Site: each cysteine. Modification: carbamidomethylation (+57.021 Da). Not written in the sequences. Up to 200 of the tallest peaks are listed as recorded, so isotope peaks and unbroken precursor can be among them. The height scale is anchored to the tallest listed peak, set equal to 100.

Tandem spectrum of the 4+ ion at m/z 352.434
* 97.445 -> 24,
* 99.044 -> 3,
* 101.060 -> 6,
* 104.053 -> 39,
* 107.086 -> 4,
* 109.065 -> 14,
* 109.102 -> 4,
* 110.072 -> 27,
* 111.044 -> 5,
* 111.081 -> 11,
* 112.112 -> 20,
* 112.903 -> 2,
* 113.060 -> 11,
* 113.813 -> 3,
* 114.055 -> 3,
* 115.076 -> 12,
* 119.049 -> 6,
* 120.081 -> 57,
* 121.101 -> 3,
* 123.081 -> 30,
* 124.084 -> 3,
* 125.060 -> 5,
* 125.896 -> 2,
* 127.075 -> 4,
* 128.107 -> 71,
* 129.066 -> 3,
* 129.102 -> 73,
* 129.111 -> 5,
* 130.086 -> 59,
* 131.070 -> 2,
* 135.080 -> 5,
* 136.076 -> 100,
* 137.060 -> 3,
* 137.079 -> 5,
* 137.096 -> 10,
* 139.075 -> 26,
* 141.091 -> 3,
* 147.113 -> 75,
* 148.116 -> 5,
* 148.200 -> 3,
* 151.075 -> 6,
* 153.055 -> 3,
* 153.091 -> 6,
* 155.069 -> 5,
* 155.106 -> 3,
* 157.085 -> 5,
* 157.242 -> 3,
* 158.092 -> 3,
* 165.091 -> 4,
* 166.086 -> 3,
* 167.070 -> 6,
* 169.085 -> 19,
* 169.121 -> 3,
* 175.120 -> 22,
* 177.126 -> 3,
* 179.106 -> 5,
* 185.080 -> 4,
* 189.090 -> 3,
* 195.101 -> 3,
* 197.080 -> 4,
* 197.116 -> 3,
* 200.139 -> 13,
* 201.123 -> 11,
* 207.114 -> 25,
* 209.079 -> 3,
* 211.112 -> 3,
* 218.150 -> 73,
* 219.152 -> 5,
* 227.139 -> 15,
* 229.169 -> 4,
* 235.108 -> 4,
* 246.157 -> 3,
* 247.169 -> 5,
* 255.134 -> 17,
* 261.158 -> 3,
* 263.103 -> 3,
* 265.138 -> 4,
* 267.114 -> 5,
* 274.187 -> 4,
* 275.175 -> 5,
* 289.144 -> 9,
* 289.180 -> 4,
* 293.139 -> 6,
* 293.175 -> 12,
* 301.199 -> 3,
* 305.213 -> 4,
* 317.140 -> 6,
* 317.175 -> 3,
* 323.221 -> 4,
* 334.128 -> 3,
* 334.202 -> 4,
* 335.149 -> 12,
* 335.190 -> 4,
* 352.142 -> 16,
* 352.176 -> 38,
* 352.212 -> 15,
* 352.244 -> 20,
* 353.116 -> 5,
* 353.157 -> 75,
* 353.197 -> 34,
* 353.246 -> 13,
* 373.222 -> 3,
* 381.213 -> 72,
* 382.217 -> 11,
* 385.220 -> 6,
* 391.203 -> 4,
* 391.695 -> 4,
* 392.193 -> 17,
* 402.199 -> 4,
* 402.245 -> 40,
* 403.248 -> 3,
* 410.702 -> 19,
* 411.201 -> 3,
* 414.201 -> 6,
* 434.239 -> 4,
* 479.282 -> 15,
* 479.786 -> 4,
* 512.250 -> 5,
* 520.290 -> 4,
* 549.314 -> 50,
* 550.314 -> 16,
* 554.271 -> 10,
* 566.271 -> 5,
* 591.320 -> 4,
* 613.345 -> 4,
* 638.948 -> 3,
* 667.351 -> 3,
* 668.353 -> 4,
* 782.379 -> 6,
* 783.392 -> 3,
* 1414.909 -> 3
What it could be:
  [+26.0157]-LDHKFDLMYAK	strong, 90%
Explained intensity: 44%; Cleavages seen: 9 of 10; Observed mass: 1405.707 Da; Order not shown by the fragments: L1-D2
Fragment matches: y(1) +K (147.11); y(2) +A (218.15); y(3) +Y (381.21); y(4) +M (512.25); b(2) +[+26.0157]-LD (255.13); b(3) +H (392.19); b(4) +K (520.29); b(5) +F (667.35); b(6) +D (782.38); b(6)++ (391.70); y(1)-H2O (129.10); y(1)-NH3 (130.09); y(2)-H2O (200.14); y(2)-NH3 (201.12); a(1) (112.11); a(2) (227.14); internal-YA-CO (207.11); internal-YA (235.11); internal-FD (263.10); imm. M (104.05); imm. H (110.07); imm. F (120.08); imm. Y (136.08); imm. Y M+1 (137.08); y(1) M+1 (148.12); y(2) M+1 (219.15); y(3) M+1 (382.22)

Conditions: Source species: Mus musculus. Conditions of this sample: material: whole brain lysate immunoprecipitate; treatment: anti-Gαo IP, GTPγS; dose: 100 µM nucleotide; extract: gel plug in-gel tryptic digest. Cleaved with trypsin. The mass spectrometer used was Q Exactive Plus, with HCD as the fragmentation method.